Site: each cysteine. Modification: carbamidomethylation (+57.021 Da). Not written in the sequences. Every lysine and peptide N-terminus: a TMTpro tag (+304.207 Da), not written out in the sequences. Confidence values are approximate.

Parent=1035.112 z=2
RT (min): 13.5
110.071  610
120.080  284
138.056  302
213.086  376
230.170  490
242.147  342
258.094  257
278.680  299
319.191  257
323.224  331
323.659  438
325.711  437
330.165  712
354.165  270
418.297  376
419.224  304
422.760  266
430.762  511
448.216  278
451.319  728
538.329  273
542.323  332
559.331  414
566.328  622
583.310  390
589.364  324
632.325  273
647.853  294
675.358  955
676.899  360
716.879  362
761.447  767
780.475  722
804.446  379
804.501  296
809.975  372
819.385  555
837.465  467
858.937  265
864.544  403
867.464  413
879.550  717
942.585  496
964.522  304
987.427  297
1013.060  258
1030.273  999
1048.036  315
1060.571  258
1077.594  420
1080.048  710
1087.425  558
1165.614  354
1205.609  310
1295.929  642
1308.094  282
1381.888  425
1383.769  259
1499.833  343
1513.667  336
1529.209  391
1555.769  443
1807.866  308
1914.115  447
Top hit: NFVDSPIIVDITK, probability 99%
Mods: only the fixed ones | Formula: C83[13C]14H159N17[15N]4O27 | Calculated monoisotopic mass: 2068.2065 Da | Explained intensity: 19% | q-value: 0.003 | Protein: Lysosomal acid glucosylceramidase (GBA1, P04062) | Protein positions: 435-447 | Species: Homo sapiens | Observed mass: 2068.209 Da
Fragment assignments: 120.080 [F immonium] | 451.319 [y1] | 538.329 [a2] | 566.328 [b2] | 780.475 [y4] | 867.464 [b5] | 879.550 [y5] | 964.522 [b6] | 1060.571 [b7-NH3] | 1077.594 [b7] | 1499.833 [b11-H2O]

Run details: Sample species: Homo sapiens. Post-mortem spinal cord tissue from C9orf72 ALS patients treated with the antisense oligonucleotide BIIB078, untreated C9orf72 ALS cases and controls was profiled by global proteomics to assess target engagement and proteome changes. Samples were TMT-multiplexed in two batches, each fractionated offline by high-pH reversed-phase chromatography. Recorded for this sample: run type: fraction series; material: spinal cord tissue; extract: high-pH reversed-phase peptide fraction; fraction: 05. The peptides result from digestion with trypsin. How were the spectra acquired? On Orbitrap Astral, using HCD.